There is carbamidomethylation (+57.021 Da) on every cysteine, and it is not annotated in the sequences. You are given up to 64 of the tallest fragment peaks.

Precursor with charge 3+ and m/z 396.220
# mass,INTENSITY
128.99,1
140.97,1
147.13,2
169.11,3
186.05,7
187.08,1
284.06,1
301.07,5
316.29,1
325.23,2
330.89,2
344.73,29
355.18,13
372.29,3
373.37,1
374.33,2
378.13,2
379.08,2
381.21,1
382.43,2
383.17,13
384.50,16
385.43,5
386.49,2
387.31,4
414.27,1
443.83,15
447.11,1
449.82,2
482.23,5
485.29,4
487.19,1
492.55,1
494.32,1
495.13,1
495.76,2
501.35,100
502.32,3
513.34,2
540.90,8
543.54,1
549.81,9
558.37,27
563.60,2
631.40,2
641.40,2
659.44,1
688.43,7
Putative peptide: ANDVVGEQVKK [high]
Modifications: none | Formula: C50H87N15O18 | Share of listed intensity explained: 68% | Bonds covered: 6 of 10 | Order not fixed by the main ion series: E7-Q8, V9-K11
Annotation: {"y3": 374.33, "y5": 631.40, "y6": 688.43, "y6++": 344.73, "y8++": 443.83, "y9++": 501.35, "y10++": 558.37, "b2": 186.05, "b3": 301.07, "y4-NH3": 485.29, "b2-NH3": 169.11, "b4-NH3": 383.17, "b5-NH3": 482.23}

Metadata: The sample was prepared from Staphylococcus aureus subsp. aureus str. Newman. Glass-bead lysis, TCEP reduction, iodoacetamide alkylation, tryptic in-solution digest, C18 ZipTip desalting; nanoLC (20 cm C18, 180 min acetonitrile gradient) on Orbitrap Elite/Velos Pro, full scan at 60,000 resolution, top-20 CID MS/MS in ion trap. The sample was digested using trypsin. Fragmentation was done with CID. Expect fragment mass errors of up to 0.5 m/z.